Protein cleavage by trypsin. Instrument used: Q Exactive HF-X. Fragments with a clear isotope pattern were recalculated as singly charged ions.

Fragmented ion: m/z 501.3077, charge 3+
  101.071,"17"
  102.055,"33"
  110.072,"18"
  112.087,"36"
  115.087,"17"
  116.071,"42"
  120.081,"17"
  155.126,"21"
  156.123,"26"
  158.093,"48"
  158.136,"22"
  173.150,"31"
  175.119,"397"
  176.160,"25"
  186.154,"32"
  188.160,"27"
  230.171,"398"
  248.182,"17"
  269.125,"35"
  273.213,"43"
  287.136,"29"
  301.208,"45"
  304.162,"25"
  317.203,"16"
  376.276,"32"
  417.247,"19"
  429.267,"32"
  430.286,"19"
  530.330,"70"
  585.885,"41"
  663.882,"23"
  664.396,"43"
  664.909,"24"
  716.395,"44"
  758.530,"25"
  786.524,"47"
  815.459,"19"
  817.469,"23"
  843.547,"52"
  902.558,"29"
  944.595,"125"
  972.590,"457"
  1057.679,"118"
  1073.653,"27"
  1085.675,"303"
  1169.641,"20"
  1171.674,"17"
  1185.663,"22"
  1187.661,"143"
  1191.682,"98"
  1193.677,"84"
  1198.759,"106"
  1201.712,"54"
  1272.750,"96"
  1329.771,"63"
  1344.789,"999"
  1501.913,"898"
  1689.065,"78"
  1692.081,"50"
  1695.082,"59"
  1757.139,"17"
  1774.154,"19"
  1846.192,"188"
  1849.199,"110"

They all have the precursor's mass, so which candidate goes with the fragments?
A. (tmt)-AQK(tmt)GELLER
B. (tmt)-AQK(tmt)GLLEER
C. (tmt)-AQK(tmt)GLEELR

(A)

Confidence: 0.99
Labelled peaks:
101.071 → imm. Q
102.055 → imm. E
112.087 → imm. R-NH3
158.093 → y_1-NH3
175.119 → y_1
230.171 → cleaved tag
273.213 → a_1
287.136 → y_2-NH3
301.208 → b_1
304.162 → y_2
417.247 → y_3
429.267 → b_2
530.330 → y_4
716.395 → y_6
758.530 → a_3
786.524 → b_3
843.547 → b_4
944.595 → a_5
972.590 → b_5
1057.679 → a_6
1073.653 → y_7
1085.675 → b_6
1198.759 → b_7
1201.712 → y_8
1501.913 → p